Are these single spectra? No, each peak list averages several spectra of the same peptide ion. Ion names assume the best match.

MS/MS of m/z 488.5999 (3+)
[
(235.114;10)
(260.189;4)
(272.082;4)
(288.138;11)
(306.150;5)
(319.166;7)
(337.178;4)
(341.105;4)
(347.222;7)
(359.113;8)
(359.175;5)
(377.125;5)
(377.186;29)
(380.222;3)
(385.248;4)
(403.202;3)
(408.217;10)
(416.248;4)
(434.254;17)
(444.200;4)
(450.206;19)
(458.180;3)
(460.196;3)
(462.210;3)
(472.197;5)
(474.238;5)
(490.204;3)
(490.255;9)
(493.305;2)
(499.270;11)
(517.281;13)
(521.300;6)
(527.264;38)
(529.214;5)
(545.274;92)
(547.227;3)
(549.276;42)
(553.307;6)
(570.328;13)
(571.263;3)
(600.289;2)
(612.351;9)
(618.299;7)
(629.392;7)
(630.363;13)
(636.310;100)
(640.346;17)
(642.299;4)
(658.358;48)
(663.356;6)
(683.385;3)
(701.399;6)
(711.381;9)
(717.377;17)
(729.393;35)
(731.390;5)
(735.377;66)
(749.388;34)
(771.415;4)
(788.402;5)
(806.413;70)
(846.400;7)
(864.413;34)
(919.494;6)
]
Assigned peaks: y2 +LK (260.189), y3 +S (347.222), y4 +S (434.254), y5 +D (549.276), y6 +S (636.310), y7 +V (735.377), y8 +A (806.413), y9 +I (919.494), b2 +HP (235.114), b3 +A (306.150), b4 +A (377.186), b5 +P (474.238), b6 +A (545.274), b7 +I (658.358), b8 +A (729.393), y4-H2O (416.248), y6-H2O (618.299), y8-H2O (788.402), b3-H2O (288.138), b4-H2O (359.175), b6-H2O (527.264), b7-H2O (640.346), b8-H2O (711.381), a6 (517.281), a7 (630.363), a8 (701.399), PAAP internal (337.178), SDSS internal (377.125), PAAPA internal (408.217), PAAPAI internal (521.300)
Sequence: HPAAPAIAVSDSSLK [very strong, 99%]
Theoretical neutral mass: 1462.7780 Da
Cleavages seen: 12 of 14
Source protein: Phosphoenolpyruvate carboxykinase (ATP) (Q9SLZ0)
Position in protein: 129-143
Protein's organism: Zea mays
Order not fixed by the main ion series: H1-P2, L14-K15

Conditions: Taxonomy: Zea mays. Fragmentation used: CID.